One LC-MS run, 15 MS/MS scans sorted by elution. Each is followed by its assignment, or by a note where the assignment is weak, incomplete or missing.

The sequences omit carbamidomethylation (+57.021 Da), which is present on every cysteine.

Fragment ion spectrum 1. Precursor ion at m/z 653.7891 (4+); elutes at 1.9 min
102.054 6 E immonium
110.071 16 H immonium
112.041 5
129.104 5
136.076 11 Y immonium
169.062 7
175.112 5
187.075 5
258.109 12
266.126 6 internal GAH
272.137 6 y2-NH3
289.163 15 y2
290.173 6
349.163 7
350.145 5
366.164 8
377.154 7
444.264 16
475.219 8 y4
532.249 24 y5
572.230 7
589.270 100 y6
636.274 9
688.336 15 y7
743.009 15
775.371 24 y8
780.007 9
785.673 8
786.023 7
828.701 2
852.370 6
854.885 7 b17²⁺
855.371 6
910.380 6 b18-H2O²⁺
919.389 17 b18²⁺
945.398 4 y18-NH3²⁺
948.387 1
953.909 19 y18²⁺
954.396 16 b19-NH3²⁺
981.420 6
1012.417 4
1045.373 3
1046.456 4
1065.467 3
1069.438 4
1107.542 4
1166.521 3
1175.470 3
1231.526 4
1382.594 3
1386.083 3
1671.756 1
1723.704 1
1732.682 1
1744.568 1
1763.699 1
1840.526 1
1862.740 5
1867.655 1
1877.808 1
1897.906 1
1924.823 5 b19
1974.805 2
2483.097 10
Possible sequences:
  SGAQGAHPVGQTTATT[Phospho]YESVGGGENR	very low
  SGAQGAHPVGQTTAT[Phospho]TYESVGGGENR	very low
  SGAQGAHPVGQTT[Phospho]ATTYESVGGGENR	very low
  SGAQGAHPVGQT[Phospho]TATTYESVGGGENR	very low
Neutral mass: 2611.127 Da

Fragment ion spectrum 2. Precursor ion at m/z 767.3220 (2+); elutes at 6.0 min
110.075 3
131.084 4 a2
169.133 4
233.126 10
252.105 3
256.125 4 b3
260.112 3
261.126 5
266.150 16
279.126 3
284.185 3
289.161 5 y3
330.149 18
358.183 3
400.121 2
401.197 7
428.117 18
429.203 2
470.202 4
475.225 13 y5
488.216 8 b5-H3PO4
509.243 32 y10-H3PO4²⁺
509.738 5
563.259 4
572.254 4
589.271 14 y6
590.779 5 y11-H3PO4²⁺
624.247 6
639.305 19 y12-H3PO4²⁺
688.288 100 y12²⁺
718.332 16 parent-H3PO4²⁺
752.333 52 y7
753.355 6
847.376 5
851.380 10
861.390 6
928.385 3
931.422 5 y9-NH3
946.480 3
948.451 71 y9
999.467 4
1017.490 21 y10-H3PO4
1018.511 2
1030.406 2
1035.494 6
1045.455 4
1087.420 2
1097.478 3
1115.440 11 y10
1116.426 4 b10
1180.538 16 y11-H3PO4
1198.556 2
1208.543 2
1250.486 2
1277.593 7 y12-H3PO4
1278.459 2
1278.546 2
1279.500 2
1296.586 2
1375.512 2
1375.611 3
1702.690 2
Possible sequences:
  SAPYS[Phospho]PVYNGEGGR	high
Elemental formula: C63H93N18O25P | Neutral mass: 1532.629 Da

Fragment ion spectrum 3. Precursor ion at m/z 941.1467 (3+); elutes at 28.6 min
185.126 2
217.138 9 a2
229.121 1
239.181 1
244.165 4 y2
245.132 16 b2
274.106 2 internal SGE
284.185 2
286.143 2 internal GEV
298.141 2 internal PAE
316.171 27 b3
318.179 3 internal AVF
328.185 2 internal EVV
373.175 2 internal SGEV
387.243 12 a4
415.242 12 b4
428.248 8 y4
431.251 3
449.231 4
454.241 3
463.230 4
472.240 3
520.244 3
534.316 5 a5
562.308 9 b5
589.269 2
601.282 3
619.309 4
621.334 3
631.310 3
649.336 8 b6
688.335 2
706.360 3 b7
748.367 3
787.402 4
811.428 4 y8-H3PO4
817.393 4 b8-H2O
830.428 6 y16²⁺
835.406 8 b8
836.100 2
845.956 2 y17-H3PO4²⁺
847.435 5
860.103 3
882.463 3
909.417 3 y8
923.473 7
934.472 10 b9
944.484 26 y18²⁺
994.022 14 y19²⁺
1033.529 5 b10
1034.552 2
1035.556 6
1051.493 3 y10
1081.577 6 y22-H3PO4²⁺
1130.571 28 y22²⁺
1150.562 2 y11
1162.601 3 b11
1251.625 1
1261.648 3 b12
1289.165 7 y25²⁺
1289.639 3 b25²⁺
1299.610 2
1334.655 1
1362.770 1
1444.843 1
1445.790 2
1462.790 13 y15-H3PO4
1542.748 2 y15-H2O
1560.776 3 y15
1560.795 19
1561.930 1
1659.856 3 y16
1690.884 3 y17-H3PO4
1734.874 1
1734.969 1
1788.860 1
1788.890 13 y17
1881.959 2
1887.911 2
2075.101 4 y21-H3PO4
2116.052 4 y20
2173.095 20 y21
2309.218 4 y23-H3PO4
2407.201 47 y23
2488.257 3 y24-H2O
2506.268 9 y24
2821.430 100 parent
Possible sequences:
  MLAVFSGEVVEVPAELVAAGSRT[Phospho]PSPK	medium
  MLAVFSGEVVEVPAELVAAGS[Phospho]RTPSPK	very low
  MLAVFSGEVVEVPAELVAAGSRTPS[Phospho]PK	very low
Neutral mass: 2820.418 Da

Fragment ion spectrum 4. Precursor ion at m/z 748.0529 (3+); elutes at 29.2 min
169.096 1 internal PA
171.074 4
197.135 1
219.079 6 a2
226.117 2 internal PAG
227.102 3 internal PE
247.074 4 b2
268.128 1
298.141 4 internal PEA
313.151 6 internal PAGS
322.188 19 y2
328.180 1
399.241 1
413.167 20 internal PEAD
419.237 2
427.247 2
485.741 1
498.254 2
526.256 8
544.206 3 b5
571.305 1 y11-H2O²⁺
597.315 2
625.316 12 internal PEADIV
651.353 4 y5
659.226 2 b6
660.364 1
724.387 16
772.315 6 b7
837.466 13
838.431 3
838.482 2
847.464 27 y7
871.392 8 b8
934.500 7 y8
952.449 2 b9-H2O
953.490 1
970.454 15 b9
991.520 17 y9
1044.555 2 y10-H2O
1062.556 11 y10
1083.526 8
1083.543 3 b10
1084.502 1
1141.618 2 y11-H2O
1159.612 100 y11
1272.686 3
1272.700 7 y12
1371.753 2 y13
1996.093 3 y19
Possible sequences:
  DMPEADIVVLPAGSPVTLDFR	high
Elemental formula: C100H160N24O32S | Neutral mass: 2241.137 Da

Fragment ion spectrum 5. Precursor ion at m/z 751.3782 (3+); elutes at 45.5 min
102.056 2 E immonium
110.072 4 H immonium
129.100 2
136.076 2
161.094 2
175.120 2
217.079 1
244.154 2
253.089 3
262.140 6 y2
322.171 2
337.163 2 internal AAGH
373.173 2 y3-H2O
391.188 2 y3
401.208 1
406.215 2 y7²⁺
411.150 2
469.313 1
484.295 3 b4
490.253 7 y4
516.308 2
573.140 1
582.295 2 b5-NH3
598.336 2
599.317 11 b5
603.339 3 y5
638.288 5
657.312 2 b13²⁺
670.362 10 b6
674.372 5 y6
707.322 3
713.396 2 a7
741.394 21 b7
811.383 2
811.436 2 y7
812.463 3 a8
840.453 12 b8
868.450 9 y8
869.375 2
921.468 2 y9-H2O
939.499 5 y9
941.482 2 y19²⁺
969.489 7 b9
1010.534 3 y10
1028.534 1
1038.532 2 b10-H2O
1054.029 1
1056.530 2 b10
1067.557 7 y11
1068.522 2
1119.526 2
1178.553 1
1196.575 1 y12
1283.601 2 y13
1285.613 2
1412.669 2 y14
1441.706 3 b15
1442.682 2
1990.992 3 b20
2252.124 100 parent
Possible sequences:
  DRVLDAAVESEGAAGHAIVEDK	high
Elemental formula: C94H154N28O36 | Neutral mass: 2251.113 Da

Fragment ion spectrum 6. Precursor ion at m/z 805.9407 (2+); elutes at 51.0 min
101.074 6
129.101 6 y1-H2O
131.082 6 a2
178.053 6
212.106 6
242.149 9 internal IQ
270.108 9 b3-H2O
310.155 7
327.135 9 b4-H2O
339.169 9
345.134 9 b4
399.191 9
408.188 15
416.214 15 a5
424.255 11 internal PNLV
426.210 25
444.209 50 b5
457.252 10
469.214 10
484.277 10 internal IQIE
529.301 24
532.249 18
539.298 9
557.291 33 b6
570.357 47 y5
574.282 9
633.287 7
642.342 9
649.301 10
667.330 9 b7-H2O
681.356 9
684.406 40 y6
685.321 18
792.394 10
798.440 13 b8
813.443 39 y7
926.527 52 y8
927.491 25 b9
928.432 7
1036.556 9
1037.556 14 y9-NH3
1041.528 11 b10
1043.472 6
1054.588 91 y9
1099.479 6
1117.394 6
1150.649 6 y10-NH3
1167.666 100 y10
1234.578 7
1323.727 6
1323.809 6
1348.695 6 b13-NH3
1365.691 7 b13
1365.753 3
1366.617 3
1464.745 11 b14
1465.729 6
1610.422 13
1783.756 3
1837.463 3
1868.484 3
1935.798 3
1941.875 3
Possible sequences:
  GTEGVIQIENPNLVK	high
Elemental formula: C70H119N19O24 | Neutral mass: 1609.867 Da

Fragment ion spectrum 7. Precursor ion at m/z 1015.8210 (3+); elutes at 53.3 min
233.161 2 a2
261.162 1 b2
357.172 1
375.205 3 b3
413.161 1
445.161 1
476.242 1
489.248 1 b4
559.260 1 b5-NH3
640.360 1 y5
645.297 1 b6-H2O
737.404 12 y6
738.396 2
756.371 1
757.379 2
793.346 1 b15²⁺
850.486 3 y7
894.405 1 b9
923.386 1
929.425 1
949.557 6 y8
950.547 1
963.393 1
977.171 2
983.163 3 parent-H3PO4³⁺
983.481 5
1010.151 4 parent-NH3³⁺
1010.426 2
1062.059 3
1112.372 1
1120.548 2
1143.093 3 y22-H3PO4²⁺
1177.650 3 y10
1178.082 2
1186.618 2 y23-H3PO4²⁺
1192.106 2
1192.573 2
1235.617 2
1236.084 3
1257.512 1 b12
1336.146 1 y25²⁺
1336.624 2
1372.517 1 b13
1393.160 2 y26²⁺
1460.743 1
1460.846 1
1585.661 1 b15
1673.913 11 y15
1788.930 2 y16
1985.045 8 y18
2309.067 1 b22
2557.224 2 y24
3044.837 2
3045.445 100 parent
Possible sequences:
  IFNNSSGSSS[Phospho]PVDGRPADEVVLPNTLHR	fairly high
  IFNNSSGS[Phospho]SSPVDGRPADEVVLPNTLHR	very low
  IFNNSSGSS[Phospho]SPVDGRPADEVVLPNTLHR	very low
Elemental formula: C126H202N39O47P | Neutral mass: 3044.441 Da

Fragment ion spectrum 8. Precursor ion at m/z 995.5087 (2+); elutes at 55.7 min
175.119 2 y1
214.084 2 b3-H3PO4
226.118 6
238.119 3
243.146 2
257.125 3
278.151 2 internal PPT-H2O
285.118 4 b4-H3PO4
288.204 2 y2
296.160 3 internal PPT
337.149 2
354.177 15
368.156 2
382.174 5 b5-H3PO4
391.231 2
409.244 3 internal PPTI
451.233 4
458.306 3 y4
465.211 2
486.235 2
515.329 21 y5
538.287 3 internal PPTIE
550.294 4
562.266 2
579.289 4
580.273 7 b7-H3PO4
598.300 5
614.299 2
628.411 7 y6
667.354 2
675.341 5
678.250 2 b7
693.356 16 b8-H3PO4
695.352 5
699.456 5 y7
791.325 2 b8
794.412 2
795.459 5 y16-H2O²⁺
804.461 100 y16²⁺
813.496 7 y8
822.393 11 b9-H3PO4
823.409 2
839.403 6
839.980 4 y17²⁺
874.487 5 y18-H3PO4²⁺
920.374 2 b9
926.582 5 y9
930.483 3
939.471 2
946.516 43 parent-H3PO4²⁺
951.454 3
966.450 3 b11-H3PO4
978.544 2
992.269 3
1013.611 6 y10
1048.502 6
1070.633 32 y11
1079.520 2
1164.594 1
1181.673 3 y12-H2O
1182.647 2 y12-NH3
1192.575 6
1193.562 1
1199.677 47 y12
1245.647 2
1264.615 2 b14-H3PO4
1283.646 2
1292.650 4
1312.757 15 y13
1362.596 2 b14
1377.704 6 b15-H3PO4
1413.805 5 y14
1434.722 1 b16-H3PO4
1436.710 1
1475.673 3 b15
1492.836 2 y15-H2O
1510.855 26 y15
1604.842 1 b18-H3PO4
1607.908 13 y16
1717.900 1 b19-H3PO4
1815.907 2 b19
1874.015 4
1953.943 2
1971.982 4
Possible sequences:
  SGS[Phospho]APPTIEGSLNAIGGLLR	medium
  S[Phospho]GSAPPTIEGSLNAIGGLLR	very low
Neutral mass: 1989.003 Da

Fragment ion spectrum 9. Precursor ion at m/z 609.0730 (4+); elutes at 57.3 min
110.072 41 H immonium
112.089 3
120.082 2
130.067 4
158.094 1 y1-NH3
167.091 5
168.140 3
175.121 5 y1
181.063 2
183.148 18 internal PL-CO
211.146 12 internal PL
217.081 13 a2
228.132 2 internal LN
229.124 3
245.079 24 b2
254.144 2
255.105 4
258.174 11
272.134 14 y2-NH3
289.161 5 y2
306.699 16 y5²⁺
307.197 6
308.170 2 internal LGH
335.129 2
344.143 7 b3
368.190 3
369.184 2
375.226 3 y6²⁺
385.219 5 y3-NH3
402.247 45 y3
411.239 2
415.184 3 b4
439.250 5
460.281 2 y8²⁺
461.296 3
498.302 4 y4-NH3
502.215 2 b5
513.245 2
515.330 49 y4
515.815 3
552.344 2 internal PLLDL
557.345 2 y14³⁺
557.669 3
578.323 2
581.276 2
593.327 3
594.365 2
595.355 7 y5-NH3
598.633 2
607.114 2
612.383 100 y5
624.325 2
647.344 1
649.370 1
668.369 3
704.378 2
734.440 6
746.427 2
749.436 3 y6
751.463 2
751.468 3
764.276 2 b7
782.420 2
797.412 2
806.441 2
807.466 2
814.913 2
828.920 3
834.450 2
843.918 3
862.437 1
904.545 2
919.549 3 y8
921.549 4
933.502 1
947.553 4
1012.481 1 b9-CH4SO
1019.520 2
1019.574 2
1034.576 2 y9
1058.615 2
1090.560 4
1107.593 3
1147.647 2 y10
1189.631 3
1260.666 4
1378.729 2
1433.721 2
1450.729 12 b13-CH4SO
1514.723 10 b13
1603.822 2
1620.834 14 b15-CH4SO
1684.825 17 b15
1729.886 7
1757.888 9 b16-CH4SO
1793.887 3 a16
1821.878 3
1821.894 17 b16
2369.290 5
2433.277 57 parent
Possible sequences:
  DEVASM[Oxidation]DRRPLLDLGHPLLNR	high
Elemental formula: C103H173N33O33S | Neutral mass: 2432.263 Da

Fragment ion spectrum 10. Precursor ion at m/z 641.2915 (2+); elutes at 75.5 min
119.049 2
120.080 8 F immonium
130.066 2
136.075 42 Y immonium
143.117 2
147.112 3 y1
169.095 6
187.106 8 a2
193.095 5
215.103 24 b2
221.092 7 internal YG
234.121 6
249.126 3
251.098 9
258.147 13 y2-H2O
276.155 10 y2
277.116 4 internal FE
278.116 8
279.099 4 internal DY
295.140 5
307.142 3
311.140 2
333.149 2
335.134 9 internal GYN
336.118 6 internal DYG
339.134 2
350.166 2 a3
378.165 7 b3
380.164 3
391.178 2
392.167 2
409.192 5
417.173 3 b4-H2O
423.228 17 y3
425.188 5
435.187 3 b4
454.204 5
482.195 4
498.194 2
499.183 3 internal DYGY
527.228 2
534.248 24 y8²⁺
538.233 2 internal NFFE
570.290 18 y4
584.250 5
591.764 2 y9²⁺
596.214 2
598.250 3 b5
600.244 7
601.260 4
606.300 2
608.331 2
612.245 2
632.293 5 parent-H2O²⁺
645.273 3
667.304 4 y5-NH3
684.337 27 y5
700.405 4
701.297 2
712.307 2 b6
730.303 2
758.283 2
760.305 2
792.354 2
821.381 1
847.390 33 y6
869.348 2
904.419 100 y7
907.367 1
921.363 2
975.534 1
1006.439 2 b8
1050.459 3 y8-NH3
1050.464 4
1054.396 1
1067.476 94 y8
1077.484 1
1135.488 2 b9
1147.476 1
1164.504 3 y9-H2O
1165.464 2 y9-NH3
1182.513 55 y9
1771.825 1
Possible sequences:
  VDYGYNFFEK	high
Elemental formula: C62H80N12O18 | Neutral mass: 1280.568 Da

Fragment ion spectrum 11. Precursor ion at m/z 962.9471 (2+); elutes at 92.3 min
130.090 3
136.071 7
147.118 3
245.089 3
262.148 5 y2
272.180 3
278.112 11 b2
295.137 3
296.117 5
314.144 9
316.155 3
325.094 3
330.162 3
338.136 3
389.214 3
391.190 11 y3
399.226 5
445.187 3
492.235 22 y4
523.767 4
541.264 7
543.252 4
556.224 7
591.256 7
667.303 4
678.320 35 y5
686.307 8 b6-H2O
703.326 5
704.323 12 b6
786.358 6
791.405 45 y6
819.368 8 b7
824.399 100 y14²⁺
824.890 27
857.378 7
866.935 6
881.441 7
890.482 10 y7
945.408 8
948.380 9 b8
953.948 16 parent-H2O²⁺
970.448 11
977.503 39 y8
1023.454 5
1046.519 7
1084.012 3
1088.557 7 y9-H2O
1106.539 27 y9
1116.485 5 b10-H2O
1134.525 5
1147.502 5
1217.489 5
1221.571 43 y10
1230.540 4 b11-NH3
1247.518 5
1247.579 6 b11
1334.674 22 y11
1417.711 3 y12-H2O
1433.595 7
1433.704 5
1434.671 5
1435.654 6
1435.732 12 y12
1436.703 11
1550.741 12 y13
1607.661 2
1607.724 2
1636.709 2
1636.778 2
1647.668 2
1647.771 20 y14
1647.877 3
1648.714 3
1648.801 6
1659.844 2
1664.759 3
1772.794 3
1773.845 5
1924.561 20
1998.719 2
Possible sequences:
  YNPDTLDESVLWTESR	high
Elemental formula: C84H125N21O31 | Neutral mass: 1923.880 Da

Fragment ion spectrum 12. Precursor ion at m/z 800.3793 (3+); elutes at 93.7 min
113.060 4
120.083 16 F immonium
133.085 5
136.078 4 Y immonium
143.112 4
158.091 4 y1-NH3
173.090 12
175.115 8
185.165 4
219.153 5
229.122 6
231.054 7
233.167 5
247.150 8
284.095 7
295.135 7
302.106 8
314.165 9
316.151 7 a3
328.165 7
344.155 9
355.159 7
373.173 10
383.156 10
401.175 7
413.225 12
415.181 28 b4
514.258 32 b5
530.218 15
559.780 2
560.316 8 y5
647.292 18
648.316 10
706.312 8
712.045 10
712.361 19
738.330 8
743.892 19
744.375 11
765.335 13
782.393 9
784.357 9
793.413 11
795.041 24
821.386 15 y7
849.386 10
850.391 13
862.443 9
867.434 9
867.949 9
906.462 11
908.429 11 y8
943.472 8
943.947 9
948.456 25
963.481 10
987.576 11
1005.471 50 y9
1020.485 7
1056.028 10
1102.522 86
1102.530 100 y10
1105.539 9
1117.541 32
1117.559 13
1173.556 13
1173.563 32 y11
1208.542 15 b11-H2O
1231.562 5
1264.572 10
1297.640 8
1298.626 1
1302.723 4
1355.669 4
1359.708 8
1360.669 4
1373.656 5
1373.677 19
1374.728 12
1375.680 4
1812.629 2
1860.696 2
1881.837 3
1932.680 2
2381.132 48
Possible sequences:
  DDLAVYSEFSVAPPSTCTNVAR	fairly high
Elemental formula: C103H159N27O37S | Neutral mass: 2398.116 Da

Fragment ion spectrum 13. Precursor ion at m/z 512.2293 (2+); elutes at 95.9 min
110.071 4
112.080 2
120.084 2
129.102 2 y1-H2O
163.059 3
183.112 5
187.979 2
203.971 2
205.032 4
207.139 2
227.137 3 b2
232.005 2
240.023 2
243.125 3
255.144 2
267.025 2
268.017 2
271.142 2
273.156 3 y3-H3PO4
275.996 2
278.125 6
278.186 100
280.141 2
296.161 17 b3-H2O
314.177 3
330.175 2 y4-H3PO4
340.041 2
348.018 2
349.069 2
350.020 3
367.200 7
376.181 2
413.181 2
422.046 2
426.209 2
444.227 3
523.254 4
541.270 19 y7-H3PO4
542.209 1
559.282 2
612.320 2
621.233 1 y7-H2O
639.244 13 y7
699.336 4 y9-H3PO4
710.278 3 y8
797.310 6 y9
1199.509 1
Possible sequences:
  [Acetyl]-ALSAPGGGS[Phospho]GK	high
Elemental formula: C39H67N12O18P | Neutral mass: 1022.444 Da

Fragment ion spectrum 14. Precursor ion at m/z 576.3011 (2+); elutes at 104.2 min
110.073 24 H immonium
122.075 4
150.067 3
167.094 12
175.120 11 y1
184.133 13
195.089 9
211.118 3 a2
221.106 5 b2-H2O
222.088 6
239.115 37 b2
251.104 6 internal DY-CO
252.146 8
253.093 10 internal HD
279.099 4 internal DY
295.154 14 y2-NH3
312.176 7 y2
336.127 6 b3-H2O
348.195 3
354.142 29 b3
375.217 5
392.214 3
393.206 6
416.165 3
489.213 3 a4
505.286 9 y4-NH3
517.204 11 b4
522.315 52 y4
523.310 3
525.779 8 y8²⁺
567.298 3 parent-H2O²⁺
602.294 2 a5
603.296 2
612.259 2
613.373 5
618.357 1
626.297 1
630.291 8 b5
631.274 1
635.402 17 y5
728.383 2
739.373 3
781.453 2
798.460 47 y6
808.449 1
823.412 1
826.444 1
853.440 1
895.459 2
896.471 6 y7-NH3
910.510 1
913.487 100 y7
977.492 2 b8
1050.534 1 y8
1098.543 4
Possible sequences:
  THDYLPIHR	high
Elemental formula: C52H78N16O14 | Neutral mass: 1150.588 Da

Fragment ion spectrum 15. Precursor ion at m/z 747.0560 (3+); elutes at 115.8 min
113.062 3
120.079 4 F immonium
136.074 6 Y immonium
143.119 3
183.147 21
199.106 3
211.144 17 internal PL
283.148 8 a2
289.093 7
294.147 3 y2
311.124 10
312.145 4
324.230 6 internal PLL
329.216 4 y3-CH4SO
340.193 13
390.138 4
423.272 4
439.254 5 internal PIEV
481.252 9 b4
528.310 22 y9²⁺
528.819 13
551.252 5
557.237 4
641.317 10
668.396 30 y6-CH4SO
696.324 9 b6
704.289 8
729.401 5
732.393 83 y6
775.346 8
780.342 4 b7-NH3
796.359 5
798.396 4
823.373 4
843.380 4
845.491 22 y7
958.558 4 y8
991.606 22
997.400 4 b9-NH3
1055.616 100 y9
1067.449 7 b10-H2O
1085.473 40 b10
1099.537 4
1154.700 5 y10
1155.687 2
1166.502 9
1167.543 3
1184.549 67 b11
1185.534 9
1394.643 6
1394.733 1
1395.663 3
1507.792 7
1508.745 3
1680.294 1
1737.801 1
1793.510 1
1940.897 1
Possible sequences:
  FYVASQTCGAVPLLPIEVM[Oxidation]K	fairly high
Elemental formula: C102H163N23O29S2 | Neutral mass: 2238.146 Da

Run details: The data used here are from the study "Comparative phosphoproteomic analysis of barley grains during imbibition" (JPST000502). Proteins were digested with trypsin. The spectra were recorded on TripleTOF 5600.